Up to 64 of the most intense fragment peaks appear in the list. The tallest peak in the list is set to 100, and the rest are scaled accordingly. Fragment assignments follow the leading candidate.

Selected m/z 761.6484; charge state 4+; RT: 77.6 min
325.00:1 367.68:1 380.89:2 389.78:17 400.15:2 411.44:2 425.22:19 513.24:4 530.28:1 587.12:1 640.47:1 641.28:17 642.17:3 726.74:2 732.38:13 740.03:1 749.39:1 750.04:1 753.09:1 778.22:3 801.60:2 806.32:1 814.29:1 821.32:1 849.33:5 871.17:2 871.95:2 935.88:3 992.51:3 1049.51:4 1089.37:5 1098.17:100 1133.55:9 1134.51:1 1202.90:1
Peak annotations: 389.78 is b5++ | 400.15 is b2 | 425.22 is b6++ | 513.24 is b3 | 641.28 is b4 | 642.17 is b4 isotope | 732.38 is y17+++ | 778.22 is b5 | 801.60 is y19+++ | 849.33 is b6 | 935.88 is y14++ | 992.51 is y15++ | 1049.51 is y16++ | 1098.17 is y17++ | 1133.55 is y18++
Candidates, best first:
1. [TMT6plex]-GIIQHAPNLENIELYWNSYNNRR	high
Mods: a TMT 6/10/11-plex tag on the N-terminus
Elemental formula: C133[13C]4H208N39[15N]O39
Precursor error: +0.6 ppm
Matched intensity: 87%
Bond coverage: 8 of 22
Organism: Mus musculus
Observed mass: 3042.564 Da
Residues the ladder does not order: G1-I2, E10-R23

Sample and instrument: The origin of the sample is Mus musculus. The protease here was trypsin. The fragments were produced by CID. Fragment tolerance: 0.5 m/z.